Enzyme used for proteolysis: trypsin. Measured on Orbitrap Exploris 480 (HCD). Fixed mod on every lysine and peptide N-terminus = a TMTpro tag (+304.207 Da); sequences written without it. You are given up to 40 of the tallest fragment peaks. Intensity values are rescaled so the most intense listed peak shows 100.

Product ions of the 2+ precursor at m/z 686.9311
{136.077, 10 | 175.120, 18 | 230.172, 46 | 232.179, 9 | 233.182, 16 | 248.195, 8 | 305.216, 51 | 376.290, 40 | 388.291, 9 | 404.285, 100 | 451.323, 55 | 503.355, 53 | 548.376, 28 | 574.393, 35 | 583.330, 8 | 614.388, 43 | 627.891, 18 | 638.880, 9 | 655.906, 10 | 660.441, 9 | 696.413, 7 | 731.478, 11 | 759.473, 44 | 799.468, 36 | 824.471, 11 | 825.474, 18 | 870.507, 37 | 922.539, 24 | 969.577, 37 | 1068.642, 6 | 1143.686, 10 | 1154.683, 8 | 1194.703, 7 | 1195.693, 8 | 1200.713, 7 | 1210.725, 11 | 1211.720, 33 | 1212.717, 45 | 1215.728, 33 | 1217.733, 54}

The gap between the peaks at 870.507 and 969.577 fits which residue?
gap=99.070; residue=valine (V); residue mass=99.068

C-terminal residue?
K = lysine.

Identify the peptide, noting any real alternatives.
#1 VVANAYK [probable, 90%]

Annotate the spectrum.
136.077 imm. Y
305.216 cleaved tag
376.290 a1
404.285 b1
451.323 y1
503.355 b2
574.393 b3
614.388 y2
731.478 a5
759.473 b5
799.468 y4
870.507 y5
922.539 b6
969.577 y6

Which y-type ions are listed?
y1, y2, y4, y5 and y6.